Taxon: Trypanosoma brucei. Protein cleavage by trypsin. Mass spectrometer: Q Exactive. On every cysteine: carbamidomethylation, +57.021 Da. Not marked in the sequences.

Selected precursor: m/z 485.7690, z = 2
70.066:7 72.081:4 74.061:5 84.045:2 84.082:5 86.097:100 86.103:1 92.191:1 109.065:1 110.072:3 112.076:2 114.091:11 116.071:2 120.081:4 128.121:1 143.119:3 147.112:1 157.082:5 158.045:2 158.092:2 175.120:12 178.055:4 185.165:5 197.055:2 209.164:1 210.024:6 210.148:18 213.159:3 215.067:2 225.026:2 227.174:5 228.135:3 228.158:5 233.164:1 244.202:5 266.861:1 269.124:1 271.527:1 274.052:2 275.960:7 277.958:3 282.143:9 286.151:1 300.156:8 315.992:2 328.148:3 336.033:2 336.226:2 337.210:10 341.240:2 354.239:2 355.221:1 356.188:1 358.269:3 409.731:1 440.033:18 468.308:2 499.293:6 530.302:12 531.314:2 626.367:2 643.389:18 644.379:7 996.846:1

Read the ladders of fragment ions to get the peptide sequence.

Precursor: m/z 485.7690; charge: 2+; neutral mass: 969.523 Da.

From a start of water plus a proton (19.018), the y ions read from the C-terminal end:
y1 175.120: +156.102 = R
y? 530.302: +355.182 = an unread stretch
y? 643.389: +113.087 = L/I
Mass difference, last y ion to MH+: 327.14 = an unread stretch

The b ladder begins at 1.007 (a proton) and is read from the N-terminus:
b1 158.045: +157.038 = E with the terminal +27.99
b2 215.067: +57.022 = G
b3 328.148: +113.081 = L/I

These singly charged ions give only part of the sequence: [+27.9949]-EGLL[355.182]R. L stands for leucine or isoleucine, which have the same mass.

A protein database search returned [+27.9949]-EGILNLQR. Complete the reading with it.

355.182 Da is NLQ, whose residues add up to 355.186.
The whole peptide comes to 969.524 Da, against 969.523 measured.

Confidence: probable
What each peak is: {"Imm-E-H2O": 84.05, "Imm-L/I": 86.10, "b1": 158.05, "y1-NH3": 158.09, "y1": 175.12, "b2-H2O": 197.06, "b2": 215.07, "int(IL)": 227.17, "int(LN)": 228.14, "y2-NH3": 286.15, "a3": 300.16, "b3": 328.15, "y4": 530.30, "y5-NH3": 626.37, "y5": 643.39}